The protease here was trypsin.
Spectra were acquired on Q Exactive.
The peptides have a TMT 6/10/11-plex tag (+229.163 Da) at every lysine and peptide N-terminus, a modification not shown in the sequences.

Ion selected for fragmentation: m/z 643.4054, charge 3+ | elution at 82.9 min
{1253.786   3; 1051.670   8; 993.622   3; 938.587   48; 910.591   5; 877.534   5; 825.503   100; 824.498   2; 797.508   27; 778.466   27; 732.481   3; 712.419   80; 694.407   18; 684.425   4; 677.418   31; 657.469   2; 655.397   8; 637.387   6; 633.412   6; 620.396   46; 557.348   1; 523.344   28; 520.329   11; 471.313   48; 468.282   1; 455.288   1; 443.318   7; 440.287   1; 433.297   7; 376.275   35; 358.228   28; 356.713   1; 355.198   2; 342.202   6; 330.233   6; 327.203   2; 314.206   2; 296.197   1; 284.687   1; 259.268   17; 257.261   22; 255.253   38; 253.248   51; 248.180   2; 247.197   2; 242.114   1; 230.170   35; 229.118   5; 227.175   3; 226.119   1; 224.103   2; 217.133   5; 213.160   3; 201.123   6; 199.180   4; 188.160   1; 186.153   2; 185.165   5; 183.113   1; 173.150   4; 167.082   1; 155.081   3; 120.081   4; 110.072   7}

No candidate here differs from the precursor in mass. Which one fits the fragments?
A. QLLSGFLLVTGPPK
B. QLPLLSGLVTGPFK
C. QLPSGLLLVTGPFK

C, peptide QLPSGLLLVTGPFK.

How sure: very high
Interpreted peaks:
120.081: Imm-F
155.081: GP internal
183.113: VT-H2O internal
185.165: LV-CO internal
199.180: LL-CO internal
201.123: VT internal
213.160: LV internal
224.103: PSG-H2O internal
227.175: LL internal
230.170: whole tag
242.114: PSG internal
296.197: LVT-H2O internal
314.206: LVT internal
330.233: a1
355.198: LPSG internal
358.228: b1
376.275: y1
443.318: a2
468.282: PSGLL internal
471.313: b2
523.344: y2
620.396: y3
637.387: b4-H2O
655.397: b4
677.418: y4
684.425: a5
694.407: b5-H2O
712.419: b5
778.466: y5
797.508: a6
825.503: b6
877.534: y6
910.591: a7
938.587: b7
1051.670: b8